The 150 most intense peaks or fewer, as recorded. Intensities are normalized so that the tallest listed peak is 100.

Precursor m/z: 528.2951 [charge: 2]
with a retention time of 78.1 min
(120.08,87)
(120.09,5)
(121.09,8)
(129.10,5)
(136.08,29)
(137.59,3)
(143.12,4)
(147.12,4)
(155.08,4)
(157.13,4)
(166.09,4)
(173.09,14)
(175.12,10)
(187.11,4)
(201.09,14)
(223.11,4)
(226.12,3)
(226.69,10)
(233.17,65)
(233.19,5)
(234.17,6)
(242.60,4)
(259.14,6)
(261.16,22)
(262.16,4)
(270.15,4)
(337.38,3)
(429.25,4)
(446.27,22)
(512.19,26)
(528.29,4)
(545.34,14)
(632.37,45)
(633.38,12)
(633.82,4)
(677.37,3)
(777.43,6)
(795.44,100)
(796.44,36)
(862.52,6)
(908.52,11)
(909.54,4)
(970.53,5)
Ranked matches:
1) FLYSVGLTR: highly likely, 90%
Calculated monoisotopic mass: 1054.5811 Da
Share of listed intensity explained: 76%
Backbone bonds with an ion: 6 of 8
Marked peaks:
| m/z | ion |
|---|---|
| 175.12 | y(1) |
| 446.27 | y(4) |
| 545.34 | y(5) |
| 632.37 | y(6) |
| 795.44 | y(7) |
| 908.52 | y(8) |
| 261.16 | b(2) |
| 259.14 | y(2)-NH3 |
| 777.43 | y(7)-H2O |
| 233.17 | a(2) |
| 187.11 | internal SV |
| 120.08 | immonium F |
| 136.08 | immonium Y |
| 121.09 | immonium F iso1 |
| 234.17 | a(2) iso1 |
| 633.38 | y(6) iso1 |
| 796.44 | y(7) iso1 |

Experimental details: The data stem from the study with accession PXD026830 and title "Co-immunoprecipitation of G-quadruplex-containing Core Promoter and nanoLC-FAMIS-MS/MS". Sample species: Homo sapiens. The sample: strain: HEK293T; material: nuclear extract; extract: pull-down with biotinylated G4-containing core promoter DNA; treatment: vehicle (DMSO). The sample was digested using trypsin. Instrument = Orbitrap Exploris 480; fragmentation = HCD.